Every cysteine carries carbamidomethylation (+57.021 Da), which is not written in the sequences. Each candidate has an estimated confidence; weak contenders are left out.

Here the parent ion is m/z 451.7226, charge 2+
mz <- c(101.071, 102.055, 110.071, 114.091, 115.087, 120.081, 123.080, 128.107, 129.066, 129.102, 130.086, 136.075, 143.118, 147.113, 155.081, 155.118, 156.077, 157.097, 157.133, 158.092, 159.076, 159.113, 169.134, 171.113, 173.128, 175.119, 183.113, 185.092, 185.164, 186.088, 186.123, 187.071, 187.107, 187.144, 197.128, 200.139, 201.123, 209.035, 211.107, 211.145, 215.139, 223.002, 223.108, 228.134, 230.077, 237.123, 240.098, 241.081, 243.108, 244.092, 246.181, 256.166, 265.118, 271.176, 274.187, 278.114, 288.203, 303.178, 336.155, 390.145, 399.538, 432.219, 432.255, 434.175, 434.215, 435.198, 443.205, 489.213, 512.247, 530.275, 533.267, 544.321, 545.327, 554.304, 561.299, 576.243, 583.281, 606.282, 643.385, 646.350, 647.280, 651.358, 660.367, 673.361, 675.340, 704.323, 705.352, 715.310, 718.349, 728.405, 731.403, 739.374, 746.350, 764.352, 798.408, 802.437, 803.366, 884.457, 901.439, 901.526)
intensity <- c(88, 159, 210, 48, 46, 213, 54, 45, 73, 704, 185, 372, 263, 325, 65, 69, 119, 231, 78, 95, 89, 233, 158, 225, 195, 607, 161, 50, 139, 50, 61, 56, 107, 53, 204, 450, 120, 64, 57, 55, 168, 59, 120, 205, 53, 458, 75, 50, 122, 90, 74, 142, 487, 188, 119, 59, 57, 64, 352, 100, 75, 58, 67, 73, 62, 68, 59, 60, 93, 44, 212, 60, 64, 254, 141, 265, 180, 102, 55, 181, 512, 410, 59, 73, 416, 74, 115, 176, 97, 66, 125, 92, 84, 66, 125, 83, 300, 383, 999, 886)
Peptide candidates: {"VGVASVM[+15.9949]SH": 0.98}
Elemental formula: C37H63N11O13S | Monoisotopic mass: 901.4328 Da | Intensity explained: 19% | Cleavages seen: 8 of 8 | Specificity: one end was not made by the enzyme
Fragment annotation: y1 = 156.077, y2 = 243.108, y3 = 390.145, y4 = 489.213, y5 = 576.243, y6 = 647.280, y7 = 746.350, y8 = 803.366, b2 = 157.097, b3 = 256.166, y5-CH4SO = 512.247, y6-CH4SO = 583.281, y8-CH4SO = 739.374, a2 = 129.102, p-NH3 2+ = 443.205, H immonium = 110.071

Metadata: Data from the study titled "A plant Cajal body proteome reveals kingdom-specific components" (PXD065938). The sample analysed here came from Nicotiana benthamiana. Recorded for this sample: material: leaf nuclear fractions and isolated Cajal bodies; extract: fluorescence-activated sorted nuclei and particles, crosslink reversed; method: label-free, Orbitrap Exploris 480, top20 HCD; pooled peak list. The protease used was trypsin. Processing: isotope clusters collapsed and converted to charge 1; other peaks left as measured.